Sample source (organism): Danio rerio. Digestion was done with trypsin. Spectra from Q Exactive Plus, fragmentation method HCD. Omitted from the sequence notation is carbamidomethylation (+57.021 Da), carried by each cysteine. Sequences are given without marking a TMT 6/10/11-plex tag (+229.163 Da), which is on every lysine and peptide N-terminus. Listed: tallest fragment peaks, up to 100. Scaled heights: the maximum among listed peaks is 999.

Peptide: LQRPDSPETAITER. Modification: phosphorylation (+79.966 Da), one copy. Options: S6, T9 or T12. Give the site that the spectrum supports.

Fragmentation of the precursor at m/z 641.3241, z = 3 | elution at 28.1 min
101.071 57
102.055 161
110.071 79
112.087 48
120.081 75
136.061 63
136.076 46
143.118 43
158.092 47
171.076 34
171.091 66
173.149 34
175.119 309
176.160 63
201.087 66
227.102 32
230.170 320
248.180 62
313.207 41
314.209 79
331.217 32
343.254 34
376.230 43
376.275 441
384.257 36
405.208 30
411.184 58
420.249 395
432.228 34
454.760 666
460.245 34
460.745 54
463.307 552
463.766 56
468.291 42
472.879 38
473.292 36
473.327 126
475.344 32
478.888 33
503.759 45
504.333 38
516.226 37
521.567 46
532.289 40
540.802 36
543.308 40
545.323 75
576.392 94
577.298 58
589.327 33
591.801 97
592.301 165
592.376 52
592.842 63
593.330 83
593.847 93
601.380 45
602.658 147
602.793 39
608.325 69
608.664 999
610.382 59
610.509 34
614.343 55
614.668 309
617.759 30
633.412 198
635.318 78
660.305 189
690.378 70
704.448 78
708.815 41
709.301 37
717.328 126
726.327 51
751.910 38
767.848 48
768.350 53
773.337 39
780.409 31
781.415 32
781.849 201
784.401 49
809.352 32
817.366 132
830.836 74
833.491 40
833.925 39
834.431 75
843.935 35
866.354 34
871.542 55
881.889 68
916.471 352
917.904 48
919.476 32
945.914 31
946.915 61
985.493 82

There is a fit between y6 at 690.378 and y8 at 916.471 and S6, and none between y6 at 690.378 and y8 at 916.471 and T9. Ion evidence (y5 at 589.327, y6 at 690.378 and y8 at 916.471) fits S6, not T12. Assigned site S6: LQRPDS(+79.97)PETAITER.

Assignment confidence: 0.99
Assigned peaks:
175.119 y1
405.208 y3
589.327 y5
690.378 y6
916.471 y8
726.327 y12++
343.254 b1
314.209 b3++
420.249 b5++
158.092 y1-NH3
985.493 y9-H3PO4
717.328 y12-H2O++
781.849 y13-NH3++
610.382 b3-NH3
454.760 b6-H3PO4++
608.664 parent-H3PO4+++
635.318 parent-H2O+++
101.071 imm. Q
102.055 imm. E
112.087 imm. R-NH3
230.170 intact tag